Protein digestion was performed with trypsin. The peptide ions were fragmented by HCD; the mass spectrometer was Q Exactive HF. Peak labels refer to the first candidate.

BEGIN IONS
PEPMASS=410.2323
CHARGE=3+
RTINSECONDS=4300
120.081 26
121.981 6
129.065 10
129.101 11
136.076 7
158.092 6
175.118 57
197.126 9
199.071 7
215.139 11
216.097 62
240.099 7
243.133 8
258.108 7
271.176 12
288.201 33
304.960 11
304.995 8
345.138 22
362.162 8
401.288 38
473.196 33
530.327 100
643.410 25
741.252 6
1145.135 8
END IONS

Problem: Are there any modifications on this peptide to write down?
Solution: Modifications to report: none.

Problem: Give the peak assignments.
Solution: y1 +R 175.12 | y2 +L 288.20 | y3 +I 401.29 | y4 +E 530.33 | y5 +L 643.41 | b2 +SQ 216.10 | b3 +E 345.14 | b4 +Q 473.20 | y1-NH3 158.09 | y2-NH3 271.18 | b2-NH3 199.07 | internal LE-CO 215.14 | internal LE 243.13 | internal QE 258.11

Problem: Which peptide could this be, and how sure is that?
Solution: SQEQILEILR, confident, 99%